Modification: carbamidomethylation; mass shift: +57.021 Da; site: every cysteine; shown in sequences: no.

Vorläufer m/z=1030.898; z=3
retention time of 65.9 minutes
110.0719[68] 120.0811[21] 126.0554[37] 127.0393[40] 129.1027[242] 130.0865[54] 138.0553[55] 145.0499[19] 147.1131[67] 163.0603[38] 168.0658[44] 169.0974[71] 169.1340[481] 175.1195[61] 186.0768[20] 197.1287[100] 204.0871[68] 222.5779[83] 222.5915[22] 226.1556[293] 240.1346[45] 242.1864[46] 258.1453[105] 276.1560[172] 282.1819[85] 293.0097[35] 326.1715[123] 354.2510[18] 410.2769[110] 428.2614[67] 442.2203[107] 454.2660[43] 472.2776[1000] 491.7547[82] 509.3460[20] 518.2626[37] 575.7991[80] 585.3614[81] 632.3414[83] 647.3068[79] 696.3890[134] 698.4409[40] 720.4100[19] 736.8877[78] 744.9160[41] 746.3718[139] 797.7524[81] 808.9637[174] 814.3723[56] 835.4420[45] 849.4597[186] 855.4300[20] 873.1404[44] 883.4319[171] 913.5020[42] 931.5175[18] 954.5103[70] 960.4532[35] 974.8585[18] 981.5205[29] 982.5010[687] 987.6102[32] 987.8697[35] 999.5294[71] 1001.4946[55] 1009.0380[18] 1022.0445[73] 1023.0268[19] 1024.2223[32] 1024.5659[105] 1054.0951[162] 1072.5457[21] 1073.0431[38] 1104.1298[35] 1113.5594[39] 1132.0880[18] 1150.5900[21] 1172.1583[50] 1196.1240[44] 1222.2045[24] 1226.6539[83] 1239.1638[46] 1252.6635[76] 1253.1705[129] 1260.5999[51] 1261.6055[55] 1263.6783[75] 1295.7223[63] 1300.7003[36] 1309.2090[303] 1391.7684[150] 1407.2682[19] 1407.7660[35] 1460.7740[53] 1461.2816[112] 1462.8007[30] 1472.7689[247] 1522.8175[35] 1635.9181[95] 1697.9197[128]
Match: [+42.0106]-KGYEEVHVPALKPKPFGSEEQLLPVEK (0.45); alternatively K[+42.0106]GYEEVHVPALKPKPFGSEEQLLPVEK (0.45)
Too few site-determining ions to place the modification firmly.
Measured neutral mass: 3089.672 Da
Peak labels (first sequence): y1 147.1131 | y2 276.1560 | y4 472.2776 | y5 585.3614 | y6 698.4409 | y13 1472.7689 | y13²⁺ 736.8877 | y15 1697.9197 | y15²⁺ 849.4597 | y16²⁺ 913.5020 | y19²⁺ 1054.0951 | y21²⁺ 1172.1583 | y26²⁺ 1460.7740 | y1-H2O 129.1027 | y1-NH3 130.0865 | y2-H2O 258.1453 | y4-H2O 454.2660 | internal PAL 282.1819 | internal PVE 326.1715 | internal KPK 354.2510 | internal PALK 410.2769 | imm(H) 110.0719 | imm(F) 120.0811 | y26²⁺+i 1461.2816

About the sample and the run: The sample comes from Homo sapiens. Recorded for this sample: material: bladder tissue; method: LC-MS/MS, Q Exactive HF. Cleavage enzyme: trypsin. Acquired with HCD fragmentation.